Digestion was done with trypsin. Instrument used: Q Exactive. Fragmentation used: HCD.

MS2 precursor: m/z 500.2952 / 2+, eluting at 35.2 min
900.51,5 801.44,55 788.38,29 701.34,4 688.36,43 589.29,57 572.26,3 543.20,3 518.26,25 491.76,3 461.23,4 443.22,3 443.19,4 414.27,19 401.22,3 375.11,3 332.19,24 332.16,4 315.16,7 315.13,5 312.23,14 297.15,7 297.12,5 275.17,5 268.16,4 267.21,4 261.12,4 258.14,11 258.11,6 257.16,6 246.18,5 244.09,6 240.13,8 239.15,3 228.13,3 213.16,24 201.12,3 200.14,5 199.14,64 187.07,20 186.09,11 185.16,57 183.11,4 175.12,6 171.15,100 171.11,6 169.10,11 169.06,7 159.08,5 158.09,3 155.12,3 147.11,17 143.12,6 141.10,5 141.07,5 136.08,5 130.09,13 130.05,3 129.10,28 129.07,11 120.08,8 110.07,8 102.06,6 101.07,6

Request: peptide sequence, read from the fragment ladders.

In neutral form, the 2+ precursor at m/z 500.2952 has a mass of 998.576 Da.

y ions: C-terminus first, starting mass water plus a proton (19.018):
y1 147.11: +128.09 = K
y2 275.17: +128.06 = Q
y3 332.19: +57.02 = G
y4 461.23: +129.04 = E
y5 518.26: +57.03 = G
y6 589.29: +71.03 = A
y7 688.36: +99.07 = V
y8 801.44: +113.08 = L/I
y9 900.51: +99.07 = V
From the last y ion to the intact peptide (MH+): 99.07 = V

Start at 1.007 (a proton) and follow the b series from the N-terminus:
b2 199.14: +198.13 = perhaps V + V
b3 312.23: +113.09 = L/I

Sequence matched: VVIVAGEGQK (theoretical mass 998.576 Da). The mass differences alone cannot distinguish L from I.

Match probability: 99%
Peaks accounted for: imm. Q 101.07, imm. E 102.06, internal AG 129.07, y1-18 129.10, y1-17 130.09, internal VA-28 143.12, y1 147.11, internal GQ-28 158.09, internal GE-28 159.08, internal GE-18 169.06, internal VA 171.11, a2 171.15, internal VI-28 185.16, internal GQ 186.09, internal GE 187.07, b2 199.14, internal VI 213.16, internal VAG 228.13, internal GEG 244.09, y2-18 257.16, internal AGE 258.11, y2-17 258.14, y2 275.17, internal EGQ-18 297.12, b3 312.23, internal EGQ 315.13, y3-17 315.16, y3 332.19, y8^2 401.22, y4-18 443.22, y4 461.23, y5 518.26, y6-17 572.26, y6 589.29, y7 688.36, y8 801.44, y9 900.51